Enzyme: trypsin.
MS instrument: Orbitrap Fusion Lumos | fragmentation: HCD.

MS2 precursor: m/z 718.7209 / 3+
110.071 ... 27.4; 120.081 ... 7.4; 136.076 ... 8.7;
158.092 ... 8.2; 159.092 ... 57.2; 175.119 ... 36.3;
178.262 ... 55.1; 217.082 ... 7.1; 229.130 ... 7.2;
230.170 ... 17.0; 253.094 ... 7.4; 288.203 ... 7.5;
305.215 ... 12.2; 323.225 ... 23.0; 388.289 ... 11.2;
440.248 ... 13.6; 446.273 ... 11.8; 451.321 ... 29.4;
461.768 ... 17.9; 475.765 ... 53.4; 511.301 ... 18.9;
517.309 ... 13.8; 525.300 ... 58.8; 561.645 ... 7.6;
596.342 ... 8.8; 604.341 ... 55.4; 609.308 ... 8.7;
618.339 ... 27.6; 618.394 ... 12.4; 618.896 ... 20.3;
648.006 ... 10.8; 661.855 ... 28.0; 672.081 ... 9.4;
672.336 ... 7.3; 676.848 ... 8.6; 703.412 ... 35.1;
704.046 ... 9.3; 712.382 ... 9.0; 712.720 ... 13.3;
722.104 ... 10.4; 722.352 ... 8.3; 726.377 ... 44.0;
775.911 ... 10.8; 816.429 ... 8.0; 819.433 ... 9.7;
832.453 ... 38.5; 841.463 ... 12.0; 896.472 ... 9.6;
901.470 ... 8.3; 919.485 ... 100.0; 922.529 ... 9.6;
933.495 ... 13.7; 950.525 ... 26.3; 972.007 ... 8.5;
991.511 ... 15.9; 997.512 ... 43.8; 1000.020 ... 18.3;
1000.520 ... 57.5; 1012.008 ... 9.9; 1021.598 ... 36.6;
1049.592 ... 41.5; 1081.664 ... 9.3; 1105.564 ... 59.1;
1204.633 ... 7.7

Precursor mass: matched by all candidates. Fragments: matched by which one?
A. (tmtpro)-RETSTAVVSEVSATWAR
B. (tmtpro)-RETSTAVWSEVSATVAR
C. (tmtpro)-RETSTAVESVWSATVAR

Answer: B
Match counts for b and y ions: 10 for A, 19 for B and 13 for C.

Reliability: high, 99%
Assignments: y(1)+ = 175.119 | y(4)+ = 446.273 | y(5)+ = 517.309 | y(6)+ = 604.341 | y(7)+ = 703.412 | y(8)+ = 832.453 | y(9)+ = 919.485 | y(10)+ = 1105.564 | y(11)+ = 1204.633 | b(5)++ = 440.248 | b(6)+ = 950.525 | b(6)++ = 475.765 | b(7)+ = 1049.592 | b(7)++ = 525.300 | b(8)++ = 618.339 | b(9)++ = 661.855 | b(10)++ = 726.377 | b(11)++ = 775.911 | b(12)++ = 819.433 | y(1)-NH3+ = 158.092 | y(2)-NH3+ = 229.130 | y(9)-H2O+ = 901.470 | b(6)-NH3+ = 933.495 | b(14)-H2O++ = 896.472 | a(6)+ = 922.529 | a(7)+ = 1021.598 | prec-H2O+++ = 712.720 | internal SE = 217.082 | imm W = 159.092 | whole tag = 305.215